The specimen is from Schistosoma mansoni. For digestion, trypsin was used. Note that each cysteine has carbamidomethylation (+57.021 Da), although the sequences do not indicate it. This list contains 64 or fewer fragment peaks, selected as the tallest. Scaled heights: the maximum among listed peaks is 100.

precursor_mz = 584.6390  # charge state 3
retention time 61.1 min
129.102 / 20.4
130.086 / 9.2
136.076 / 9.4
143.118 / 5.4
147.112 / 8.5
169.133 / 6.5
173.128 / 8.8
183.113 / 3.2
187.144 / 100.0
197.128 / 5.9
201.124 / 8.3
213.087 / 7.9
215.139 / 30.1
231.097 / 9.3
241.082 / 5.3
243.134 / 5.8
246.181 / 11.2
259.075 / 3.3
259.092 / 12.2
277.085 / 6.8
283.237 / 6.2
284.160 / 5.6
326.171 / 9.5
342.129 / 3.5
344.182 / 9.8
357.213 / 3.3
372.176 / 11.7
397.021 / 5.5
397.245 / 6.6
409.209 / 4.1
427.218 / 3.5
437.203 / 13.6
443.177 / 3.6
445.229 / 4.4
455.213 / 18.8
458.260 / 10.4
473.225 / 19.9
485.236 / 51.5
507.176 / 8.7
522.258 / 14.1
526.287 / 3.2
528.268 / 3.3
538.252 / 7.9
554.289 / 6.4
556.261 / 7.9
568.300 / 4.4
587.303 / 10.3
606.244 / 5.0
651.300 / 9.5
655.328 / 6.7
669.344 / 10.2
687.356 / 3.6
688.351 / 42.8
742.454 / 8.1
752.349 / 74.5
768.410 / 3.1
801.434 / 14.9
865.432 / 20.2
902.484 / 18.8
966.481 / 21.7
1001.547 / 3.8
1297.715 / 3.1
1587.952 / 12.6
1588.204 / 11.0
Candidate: TIEELTVTITEM(+15.99)EVK (almost certain)
Modified residues: oxidation on M12
Theoretical neutral mass: 1750.8910 Da
Bond coverage: 11 of 14
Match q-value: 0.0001
Measured neutral mass: 1750.895 Da
Order not shown by the fragments: T1-I2, L5-T6, M12-E13
Peak annotations: 129.102 y1-H2O, 130.086 y1-NH3, 147.112 y1, 173.128 internal TV-CO, 183.113 internal TV-H2O, 187.144 a2, 197.128 b2-H2O, 201.124 internal TV, 213.087 internal TE-H2O, 215.139 b2, 231.097 internal TE, 241.082 internal EE-H2O, 243.134 internal IE, 246.181 y2, 259.075 internal EM(+15.99)-H2O, 259.092 internal EE, 277.085 internal EM(+15.99), 326.171 b3-H2O, 344.182 b3, 357.213 y3-H2O, 372.176 internal IEE, 445.229 a4, 455.213 b4-H2O, 458.260 y4-CH4SO, 473.225 b4, 507.176 internal TEM(+15.99)E, 522.258 y4, 568.300 b5-H2O, 587.303 y5-CH4SO, 651.300 y5, 669.344 b6-H2O, 687.356 b6, 688.351 y6-CH4SO, 752.349 y6, 768.410 b7-H2O, 801.434 y7-CH4SO, 865.432 y7, 902.484 y8-CH4SO, 966.481 y8, 1001.547 y9-CH4SO